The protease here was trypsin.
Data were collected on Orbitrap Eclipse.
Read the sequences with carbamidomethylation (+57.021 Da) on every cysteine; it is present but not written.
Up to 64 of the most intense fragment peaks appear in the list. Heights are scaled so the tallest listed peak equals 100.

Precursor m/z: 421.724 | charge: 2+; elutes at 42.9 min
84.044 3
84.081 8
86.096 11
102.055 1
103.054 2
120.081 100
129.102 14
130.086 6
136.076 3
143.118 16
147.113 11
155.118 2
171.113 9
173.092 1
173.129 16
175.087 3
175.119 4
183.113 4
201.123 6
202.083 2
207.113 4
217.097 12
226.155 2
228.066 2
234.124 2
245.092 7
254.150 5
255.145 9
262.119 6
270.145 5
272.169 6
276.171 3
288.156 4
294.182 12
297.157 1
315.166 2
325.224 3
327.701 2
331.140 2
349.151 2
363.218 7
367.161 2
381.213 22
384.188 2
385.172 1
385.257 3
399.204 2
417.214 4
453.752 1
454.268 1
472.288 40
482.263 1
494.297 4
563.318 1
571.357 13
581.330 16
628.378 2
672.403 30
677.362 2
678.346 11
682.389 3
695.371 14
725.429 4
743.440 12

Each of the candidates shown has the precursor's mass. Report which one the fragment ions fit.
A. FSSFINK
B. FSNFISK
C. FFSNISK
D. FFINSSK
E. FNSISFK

E.

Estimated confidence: 0.99
Peaks accounted for:
- 147.11: y1+
- 294.18: y2+
- 381.21: y3+
- 494.30: y4+
- 581.33: y5+
- 695.37: y6+
- 262.12: b2+
- 349.15: b3+
- 129.10: y1-H2O+
- 130.09: y1-NH3+
- 276.17: y2-H2O+
- 563.32: y5-H2O+
- 677.36: y6-H2O+
- 678.35: y6-NH3+
- 245.09: b2-NH3+
- 331.14: b3-H2O+
- 234.12: a2+
- 173.13: int(SI-CO)
- 183.11: int(SI-H2O)
- 201.12: int(SI)
- 202.08: int(NS)
- 270.15: int(SIS-H2O)
- 288.16: int(SIS)
- 297.16: int(NSI-H2O)
- 315.17: int(NSI)
- 84.08: immonium K-NH3
- 86.10: immonium L/I
- 120.08: immonium F
Likely interfering peptide: VATVSLPR/2 at m/z 421.76, with b2+ 171.11, y1+ 175.12, y3+ 385.26, y4+ 472.29, y5+ 571.36, y6+ 672.40, y7+ 743.44